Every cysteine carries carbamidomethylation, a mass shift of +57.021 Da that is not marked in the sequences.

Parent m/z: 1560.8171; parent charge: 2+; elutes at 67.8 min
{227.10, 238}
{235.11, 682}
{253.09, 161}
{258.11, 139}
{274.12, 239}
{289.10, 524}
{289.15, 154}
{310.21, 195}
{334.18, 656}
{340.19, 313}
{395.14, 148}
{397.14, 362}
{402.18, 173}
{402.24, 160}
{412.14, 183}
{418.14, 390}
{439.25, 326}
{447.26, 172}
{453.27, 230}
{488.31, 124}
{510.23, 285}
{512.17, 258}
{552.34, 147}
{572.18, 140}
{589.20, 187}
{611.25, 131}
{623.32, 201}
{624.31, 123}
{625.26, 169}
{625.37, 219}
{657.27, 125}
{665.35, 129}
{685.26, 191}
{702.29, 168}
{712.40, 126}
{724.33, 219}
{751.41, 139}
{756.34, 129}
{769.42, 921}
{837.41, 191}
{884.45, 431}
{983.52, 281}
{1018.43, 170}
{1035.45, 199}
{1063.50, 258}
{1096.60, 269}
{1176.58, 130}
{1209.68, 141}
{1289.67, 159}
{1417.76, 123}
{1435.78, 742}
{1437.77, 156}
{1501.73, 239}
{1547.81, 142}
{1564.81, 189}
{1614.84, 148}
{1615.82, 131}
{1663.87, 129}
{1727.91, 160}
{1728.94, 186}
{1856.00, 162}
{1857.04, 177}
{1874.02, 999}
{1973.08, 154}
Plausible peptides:
1. YAVICQENGLVPIVEPEILVDGSHDILK (99%)
Theoretical neutral mass: 3119.6213 Da | Precursor error: -0.5 ppm | Explained intensity: 69% | Bonds covered: 17 of 27 | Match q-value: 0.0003 | Order not shown by the fragments: Y1-A2, C5-G9, P12-I13, P16-E17, D25-K28
What each peak is:
{227.10, 238} <int EP>
{235.11, 682} <b_2>
{253.09, 161} <int HD>
{258.11, 139} <int QE>
{274.12, 239} <int IC>
{289.10, 524} <int CQ>
{289.15, 154} <unknown>
{310.21, 195} <int LVP>
{334.18, 656} <b_3>
{340.19, 313} <int PEI>
{395.14, 148} <unknown>
{397.14, 362} <int DGSH>
{402.18, 173} <int ICQ>
{402.24, 160} <unknown>
{412.14, 183} <unknown>
{418.14, 390} <int CQE>
{439.25, 326} <int PIVE>
{447.26, 172} <b_4>
{453.27, 230} <int PEIL>
{488.31, 124} <y_4>
{510.23, 285} <unknown>
{512.17, 258} <unknown>
{552.34, 147} <int PEILV>
{572.18, 140} <unknown>
{589.20, 187} <unknown>
{611.25, 131} <unknown>
{623.32, 201} <unknown>
{624.31, 123} <unknown>
{625.26, 169} <unknown>
{625.37, 219} <y_5>
{657.27, 125} <unknown>
{665.35, 129} <int PIVEPE>
{685.26, 191} <unknown>
{702.29, 168} <unknown>
{712.40, 126} <y_6>
{724.33, 219} <unknown>
{751.41, 139} <y_7-18>
{756.34, 129} <unknown>
{769.42, 921} <y_7>
{837.41, 191} <unknown>
{884.45, 431} <y_8>
{983.52, 281} <y_9>
{1018.43, 170} <b_9-17>
{1035.45, 199} <b_9>
{1063.50, 258} <unknown>
{1096.60, 269} <y_10>
{1176.58, 130} <unknown>
{1209.68, 141} <y_11>
{1289.67, 159} <unknown>
{1417.76, 123} <y_13-18>
{1435.78, 742} <y_13>
{1437.77, 156} <unknown>
{1501.73, 239} <unknown>
{1547.81, 142} <y_14-17>
{1564.81, 189} <y_14>
{1614.84, 148} <unknown>
{1615.82, 131} <unknown>
{1663.87, 129} <y_15>
{1727.91, 160} <unknown>
{1728.94, 186} <unknown>
{1856.00, 162} <y_17-18>
{1857.04, 177} <unknown>
{1874.02, 999} <y_17>
{1973.08, 154} <y_18>

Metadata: The digest was prepared with trypsin. Fragmented by HCD.